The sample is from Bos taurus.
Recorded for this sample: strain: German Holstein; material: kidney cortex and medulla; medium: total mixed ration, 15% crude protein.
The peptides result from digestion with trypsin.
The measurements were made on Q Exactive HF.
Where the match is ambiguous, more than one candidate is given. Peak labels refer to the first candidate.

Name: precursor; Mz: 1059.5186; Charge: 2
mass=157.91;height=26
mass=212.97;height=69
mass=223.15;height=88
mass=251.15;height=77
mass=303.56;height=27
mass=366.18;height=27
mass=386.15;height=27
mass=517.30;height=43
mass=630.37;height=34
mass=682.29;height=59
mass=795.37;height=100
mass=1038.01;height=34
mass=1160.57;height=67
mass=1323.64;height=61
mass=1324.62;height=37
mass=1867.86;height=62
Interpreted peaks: 223.15 [a2]; 251.15 [b2]; 366.18 [b3]; 517.30 [y5]; 630.37 [y6]; 682.29 [b6]; 795.37 [b7]; 1160.57 [y11]; 1323.64 [y12]; 1867.86 [y17]
Suggested sequence: HIDC[Propionamide]AAIYGNETEIGEALK
Probability: 90%
Monoisotopic mass: 2117.0099 Da | Mass error: +6.0 ppm | Measured neutral mass: 2117.023 Da